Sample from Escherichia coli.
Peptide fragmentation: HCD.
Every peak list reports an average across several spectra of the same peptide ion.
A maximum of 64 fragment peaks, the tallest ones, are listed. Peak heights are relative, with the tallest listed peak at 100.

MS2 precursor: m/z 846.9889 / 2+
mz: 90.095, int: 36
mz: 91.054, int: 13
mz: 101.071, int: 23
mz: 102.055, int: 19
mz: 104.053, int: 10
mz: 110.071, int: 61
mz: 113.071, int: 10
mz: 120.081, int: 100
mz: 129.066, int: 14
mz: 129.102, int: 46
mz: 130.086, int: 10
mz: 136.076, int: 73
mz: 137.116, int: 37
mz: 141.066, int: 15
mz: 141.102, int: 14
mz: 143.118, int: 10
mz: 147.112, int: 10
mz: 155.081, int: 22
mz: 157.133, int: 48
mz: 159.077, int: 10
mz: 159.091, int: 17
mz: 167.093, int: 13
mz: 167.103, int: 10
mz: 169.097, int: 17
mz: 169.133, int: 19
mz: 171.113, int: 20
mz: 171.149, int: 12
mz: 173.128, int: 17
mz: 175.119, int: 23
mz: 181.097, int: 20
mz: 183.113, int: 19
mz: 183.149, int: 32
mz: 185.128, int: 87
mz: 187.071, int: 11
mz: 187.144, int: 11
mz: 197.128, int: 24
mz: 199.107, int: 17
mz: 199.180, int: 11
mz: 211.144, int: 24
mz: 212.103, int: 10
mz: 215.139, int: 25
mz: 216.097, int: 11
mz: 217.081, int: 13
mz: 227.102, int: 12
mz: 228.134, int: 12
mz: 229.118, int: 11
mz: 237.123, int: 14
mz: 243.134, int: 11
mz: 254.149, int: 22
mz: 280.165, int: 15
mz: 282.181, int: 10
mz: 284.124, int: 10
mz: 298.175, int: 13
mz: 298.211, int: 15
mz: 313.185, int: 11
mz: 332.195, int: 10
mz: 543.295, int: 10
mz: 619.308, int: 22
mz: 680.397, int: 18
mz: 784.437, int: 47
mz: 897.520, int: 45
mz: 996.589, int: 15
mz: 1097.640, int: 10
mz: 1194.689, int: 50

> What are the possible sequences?
1) ALISNPTVIGAIMVQR[+10.0083]: 0.99

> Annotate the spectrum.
[(101.071, "imm Q"), (104.053, "imm M"), (157.133, "a2"), (185.128, "b2"), (280.165, "int(PTV-H2O)"), (298.175, "int(PTV)"), (298.211, "b3"), (313.185, "y2"), (543.295, "y4"), (784.437, "y7"), (897.520, "y8"), (996.589, "y9"), (1097.640, "y10"), (1194.689, "y11")]

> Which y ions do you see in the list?
y2, y4, y7, y8, y9, y10 and y11.